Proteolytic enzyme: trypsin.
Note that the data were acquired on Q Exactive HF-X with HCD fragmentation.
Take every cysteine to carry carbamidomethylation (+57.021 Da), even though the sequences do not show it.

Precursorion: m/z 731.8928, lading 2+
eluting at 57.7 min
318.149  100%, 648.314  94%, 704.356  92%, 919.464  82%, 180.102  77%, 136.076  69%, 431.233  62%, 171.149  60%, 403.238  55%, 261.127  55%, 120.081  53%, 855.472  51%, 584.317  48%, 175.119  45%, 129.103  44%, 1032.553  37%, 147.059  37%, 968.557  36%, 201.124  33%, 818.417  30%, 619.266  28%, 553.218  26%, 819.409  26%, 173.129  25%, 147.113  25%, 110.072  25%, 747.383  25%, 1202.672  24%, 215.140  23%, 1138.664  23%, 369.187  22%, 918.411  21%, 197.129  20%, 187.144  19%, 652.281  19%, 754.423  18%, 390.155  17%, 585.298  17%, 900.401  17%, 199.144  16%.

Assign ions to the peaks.
175.119,y1
197.129,b2-CH4SO
261.127,b2
318.149,b3
403.238,a4
431.233,b4
584.317,y5-CH4SO
648.314,y5
747.383,y6
754.423,y7-CH4SO
818.417,y7
855.472,y8-CH4SO
919.464,y8
968.557,y9-CH4SO
1032.553,y9
1138.664,y11-CH4SO

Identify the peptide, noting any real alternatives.
LM[Oxidation]GLITAVPTQM[Oxidation]R (almost certain)

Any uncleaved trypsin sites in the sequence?
No.

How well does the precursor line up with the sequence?
Theoretical m/z 731.8915; mass error +1.8 ppm.

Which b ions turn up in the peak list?
b2, b3 and b4.

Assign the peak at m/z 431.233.
The ion b4 accounts for m/z 431.233: the first 4 residues (LMGL), charge 1+.